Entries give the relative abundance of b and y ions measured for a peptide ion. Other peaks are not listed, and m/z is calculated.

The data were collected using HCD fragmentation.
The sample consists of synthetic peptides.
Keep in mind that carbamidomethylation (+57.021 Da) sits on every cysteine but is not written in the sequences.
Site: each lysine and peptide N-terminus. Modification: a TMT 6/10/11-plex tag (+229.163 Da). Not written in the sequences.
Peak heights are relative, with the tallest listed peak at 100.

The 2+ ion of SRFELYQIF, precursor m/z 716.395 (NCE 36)
(166.086 m/z, 11) [y1]
(279.170 m/z, 6) [y2]
(375.211 m/z, 24) [b4++]
(431.753 m/z, 12) [b5++]
(473.303 m/z, 3) [b2]
(513.284 m/z, 32) [b6++]
(577.314 m/z, 100) [b7++]
(620.372 m/z, 8) [b3]
(633.856 m/z, 8) [b8++]
(749.414 m/z, 10) [b4]
(862.498 m/z, 10) [b5]
(1025.562 m/z, 17) [b6]
(1153.620 m/z, 17) [b7]

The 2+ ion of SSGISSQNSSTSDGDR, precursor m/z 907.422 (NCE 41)
(175.119 m/z, 53) [y1]
(317.202 m/z, 16) [b1]
(347.167 m/z, 100) [y3]
(404.234 m/z, 6) [b2]
(461.256 m/z, 31) [b3]
(462.194 m/z, 6) [y4]
(549.226 m/z, 5) [y5]
(574.340 m/z, 26) [b4]
(661.372 m/z, 15) [b5]
(748.404 m/z, 11) [b6]
(824.338 m/z, 5) [y8]
(876.462 m/z, 13) [b7]
(990.505 m/z, 11) [b8]
(1077.537 m/z, 4) [b9]
(1240.504 m/z, 16) [y12]
(1497.641 m/z, 5) [y15]
(1639.724 m/z, 5) [b15]

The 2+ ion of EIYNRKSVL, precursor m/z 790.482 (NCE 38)
(231.170 m/z, 9) [y2]
(359.213 m/z, 100) [b1]
(453.256 m/z, 7) [b5++]
(472.297 m/z, 50) [b2]
(473.306 m/z, 11) [y6++]
(554.837 m/z, 21) [y7++]
(611.379 m/z, 92) [y8++]
(631.885 m/z, 19) [b6++]
(635.360 m/z, 22) [b3]
(675.401 m/z, 46) [b7++]
(724.935 m/z, 62) [b8++]
(749.403 m/z, 13) [b4]
(831.561 m/z, 11) [y5]
(905.504 m/z, 20) [b5]
(945.604 m/z, 10) [y6]
(1108.668 m/z, 26) [y7]
(1221.752 m/z, 34) [y8]

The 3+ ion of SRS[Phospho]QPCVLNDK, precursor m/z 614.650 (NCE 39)
(237.155 m/z, 20) [b2++]
(317.202 m/z, 10) [b1]
(320.654 m/z, 18) [b3++]
(376.276 m/z, 100) [y1]
(384.684 m/z, 3) [b4++]
(433.210 m/z, 5) [b5++]
(489.268 m/z, 3) [y6++]
(491.303 m/z, 28) [y2]
(513.225 m/z, 11) [b6++]
(537.794 m/z, 5) [y7++]
(562.760 m/z, 6) [b7++]
(605.346 m/z, 60) [y3]
(619.302 m/z, 3) [b8++]
(718.430 m/z, 44) [y4]
(817.498 m/z, 10) [y5]
(977.529 m/z, 4) [y6]
(1074.582 m/z, 18) [y7]

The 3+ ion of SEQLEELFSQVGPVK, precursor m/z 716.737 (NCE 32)
(286.702 m/z, 11) [y3++]
(315.213 m/z, 3) [y4++]
(364.747 m/z, 1) [y5++]
(376.276 m/z, 23) [y1]
(446.245 m/z, 2) [b2]
(475.344 m/z, 5) [y2]
(572.397 m/z, 44) [y3]
(574.303 m/z, 7) [b3]
(629.418 m/z, 100) [y4]
(687.387 m/z, 13) [b4]
(728.487 m/z, 20) [y5]
(816.430 m/z, 14) [b5]
(856.545 m/z, 3) [y6]
(943.577 m/z, 5) [y7]
(945.473 m/z, 50) [b6]
(1058.557 m/z, 33) [b7]
(1090.646 m/z, 2) [y8]
(1205.625 m/z, 9) [b8]
(1292.657 m/z, 4) [b9]
(1420.716 m/z, 2) [b10]

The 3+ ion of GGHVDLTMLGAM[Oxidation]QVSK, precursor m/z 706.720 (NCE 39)
(241.140 m/z, 11) [b3++]
(287.192 m/z, 2) [b1]
(290.674 m/z, 10) [b4++]
(344.213 m/z, 4) [b2]
(348.187 m/z, 100) [b5++]
(376.276 m/z, 32) [y1]
(404.729 m/z, 33) [b6++]
(455.253 m/z, 43) [b7++]
(463.308 m/z, 91) [y2]
(481.272 m/z, 33) [b3]
(520.773 m/z, 11) [b8++]
(562.376 m/z, 36) [y3]
(577.315 m/z, 3) [b9++]
(580.340 m/z, 13) [b4]
(605.826 m/z, 10) [b10++]
(641.345 m/z, 4) [b11++]
(690.435 m/z, 19) [y4]
(695.367 m/z, 29) [b5]
(808.451 m/z, 10) [b6]
(837.470 m/z, 3) [y5]
(909.499 m/z, 10) [b7]
(965.529 m/z, 4) [y7]
(1040.540 m/z, 7) [b8]
(1153.624 m/z, 3) [b9]
(1210.645 m/z, 2) [b10]

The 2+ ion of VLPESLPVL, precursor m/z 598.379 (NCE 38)
(132.102 m/z, 2) [y1]
(231.170 m/z, 13) [y2]
(328.223 m/z, 46) [y3]
(329.239 m/z, 28) [b1]
(442.323 m/z, 81) [b2]
(668.418 m/z, 29) [b4]
(754.435 m/z, 4) [y7]
(755.450 m/z, 100) [b5]
(867.519 m/z, 2) [y8]
(868.534 m/z, 61) [b6]
(1064.655 m/z, 2) [b8]

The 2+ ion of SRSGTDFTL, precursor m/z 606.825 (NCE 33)
(132.102 m/z, 3) [y1]
(233.150 m/z, 10) [y2]
(359.706 m/z, 1) [b5++]
(417.219 m/z, 100) [b6++]
(473.303 m/z, 1) [b2]
(490.754 m/z, 13) [b7++]
(541.277 m/z, 25) [b8++]
(833.431 m/z, 6) [b6]
(980.500 m/z, 3) [b7]
(1081.548 m/z, 1) [b8]